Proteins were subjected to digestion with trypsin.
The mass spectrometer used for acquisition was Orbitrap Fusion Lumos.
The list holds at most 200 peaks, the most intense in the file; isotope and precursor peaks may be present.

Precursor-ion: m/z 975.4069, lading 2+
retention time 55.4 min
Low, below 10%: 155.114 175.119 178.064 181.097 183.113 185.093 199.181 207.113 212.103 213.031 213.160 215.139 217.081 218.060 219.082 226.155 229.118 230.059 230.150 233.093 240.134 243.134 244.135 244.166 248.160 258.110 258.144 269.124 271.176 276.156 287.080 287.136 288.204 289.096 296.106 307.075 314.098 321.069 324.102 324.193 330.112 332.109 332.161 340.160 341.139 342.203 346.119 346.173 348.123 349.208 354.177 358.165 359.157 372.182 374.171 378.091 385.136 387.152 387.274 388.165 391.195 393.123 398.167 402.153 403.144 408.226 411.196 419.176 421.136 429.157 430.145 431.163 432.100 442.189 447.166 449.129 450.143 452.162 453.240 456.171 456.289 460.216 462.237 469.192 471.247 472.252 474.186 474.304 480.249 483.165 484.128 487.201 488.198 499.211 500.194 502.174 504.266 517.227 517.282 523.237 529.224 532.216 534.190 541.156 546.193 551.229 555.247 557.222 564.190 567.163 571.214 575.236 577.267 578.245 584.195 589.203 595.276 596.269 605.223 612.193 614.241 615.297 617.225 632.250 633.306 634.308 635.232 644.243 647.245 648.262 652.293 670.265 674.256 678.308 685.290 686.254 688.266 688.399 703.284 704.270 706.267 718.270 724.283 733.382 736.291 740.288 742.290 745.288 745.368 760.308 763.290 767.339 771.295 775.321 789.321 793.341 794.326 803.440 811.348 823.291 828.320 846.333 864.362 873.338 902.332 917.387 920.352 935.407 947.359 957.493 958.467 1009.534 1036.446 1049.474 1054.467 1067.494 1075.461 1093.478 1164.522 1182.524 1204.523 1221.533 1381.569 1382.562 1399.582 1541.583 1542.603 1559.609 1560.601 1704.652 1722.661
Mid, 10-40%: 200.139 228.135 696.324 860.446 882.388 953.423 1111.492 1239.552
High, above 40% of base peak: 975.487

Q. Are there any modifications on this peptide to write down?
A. Yes, the following: carbamidomethylation on C4 and carbamidomethylation on C5.

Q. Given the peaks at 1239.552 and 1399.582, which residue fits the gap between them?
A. Peak-to-peak difference 160.030; matches cysteine (C) with carbamidomethylation, residue mass 160.031.

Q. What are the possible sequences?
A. NIYC[Carbamidomethyl]C[Carbamidomethyl]GAGTAADTDMTTK - almost certain

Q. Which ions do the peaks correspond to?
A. 200.139 is a2; 217.081 is int. DT; 218.060 is int. C[Carbamidomethyl]G; 228.135 is b2; 230.150 is y2-H2O; 233.093 is int. MT; 248.160 is y2; 258.110 is int. AAD; 287.136 is int. GAGT; 289.096 is int. C[Carbamidomethyl]GA; 296.106 is int. YC[Carbamidomethyl]-CO; 314.098 is int. DTD-H2O; 321.069 is int. C[Carbamidomethyl]C[Carbamidomethyl]; 324.102 is int. YC[Carbamidomethyl]; 330.112 is int. TDM-H2O; 332.109 is int. DTD; 346.119 is int. C[Carbamidomethyl]GAG; 348.123 is int. TDM; 349.208 is y3; 359.157 is int. TAAD; 374.171 is b3-NH3; 378.091 is int. C[Carbamidomethyl]C[Carbamidomethyl]G; 391.195 is b3; 403.144 is int. ADTD; 449.129 is int. C[Carbamidomethyl]C[Carbamidomethyl]GA; 462.237 is y4-H2O; 480.249 is y4; 484.128 is int. YC[Carbamidomethyl]C[Carbamidomethyl]; 523.237 is a4; 541.156 is int. YC[Carbamidomethyl]C[Carbamidomethyl]G; 551.229 is b4; 577.267 is y5-H2O; 578.245 is y5-NH3; 595.276 is y5; 678.308 is y6-H2O; 696.324 is y6; 771.295 is y15-H2O++; 793.341 is y7-H2O; 794.326 is y7-NH3; 811.348 is y7; 882.388 is y8; 935.407 is y9-H2O; 953.423 is y9; 1054.467 is y10; 1093.478 is y11-H2O; 1111.492 is y11; 1164.522 is y12-H2O; 1182.524 is y12; 1221.533 is y13-H2O; 1239.552 is y13; 1381.569 is y14-H2O; 1382.562 is y14-H2O 13C; 1399.582 is y14; 1559.609 is y15; 1560.601 is y15 13C; 1704.652 is y16-H2O; 1722.661 is y16

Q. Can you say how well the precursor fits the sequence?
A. The expected m/z is 975.4055, making the error +1.4 ppm.